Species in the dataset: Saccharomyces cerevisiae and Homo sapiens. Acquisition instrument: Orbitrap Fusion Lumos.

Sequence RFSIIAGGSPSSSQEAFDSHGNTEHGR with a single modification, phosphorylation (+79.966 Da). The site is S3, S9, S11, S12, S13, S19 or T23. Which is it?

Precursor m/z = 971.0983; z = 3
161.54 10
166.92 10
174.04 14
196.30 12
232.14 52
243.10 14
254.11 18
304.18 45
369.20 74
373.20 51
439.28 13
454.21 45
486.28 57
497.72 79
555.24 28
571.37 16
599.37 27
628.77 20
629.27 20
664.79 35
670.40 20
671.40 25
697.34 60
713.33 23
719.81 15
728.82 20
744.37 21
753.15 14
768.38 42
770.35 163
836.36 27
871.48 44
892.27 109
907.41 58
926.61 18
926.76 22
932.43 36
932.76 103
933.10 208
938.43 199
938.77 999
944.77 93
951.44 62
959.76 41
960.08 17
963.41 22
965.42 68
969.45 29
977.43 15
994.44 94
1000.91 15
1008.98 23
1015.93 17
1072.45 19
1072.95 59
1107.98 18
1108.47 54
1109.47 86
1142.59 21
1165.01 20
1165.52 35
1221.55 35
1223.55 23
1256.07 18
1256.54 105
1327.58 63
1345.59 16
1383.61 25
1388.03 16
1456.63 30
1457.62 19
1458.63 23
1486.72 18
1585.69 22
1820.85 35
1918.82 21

The fragment evidence, b5 at 697.34, b6 at 768.38 and y21^2 at 1072.45, agrees with S3 but not with S9. Agreement with b5 at 697.34, b6 at 768.38 and b9 at 969.45 is found for S3 but not for S11. For b5 at 697.34, b6 at 768.38 and b9 at 969.45, S3 gives a match and placement on S12 gives none. RFS(ph)IIAGGSPSSSQEAFDSHGNTEHGR, modified at S3.

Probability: 99%
Identified fragments: 232.14 y2, 304.18 b2, 369.20 y3, 373.20 b3-H3PO4, 454.21 y8^2, 486.28 b4-H3PO4, 497.72 y9^2, 555.24 y10^2, 599.37 b5-H3PO4, 628.77 y11^2, 629.27 y11^2 iso1, 670.40 b6-H3PO4, 697.34 b5, 713.33 y6, 728.82 y13^2, 768.38 b6, 770.35 y7, 836.36 y15^2, 871.48 b9-H3PO4, 907.41 y8, 938.43 precursor-H3PO4^3, 951.44 b9-H2O, 965.42 precursor-NH3^3, 969.45 b9, 994.44 y9, 1072.45 y21^2, 1107.98 y22^2, 1109.47 y10, 1142.59 b12-H3PO4, 1223.55 b12-NH3, 1256.54 y11, 1486.72 b15-H3PO4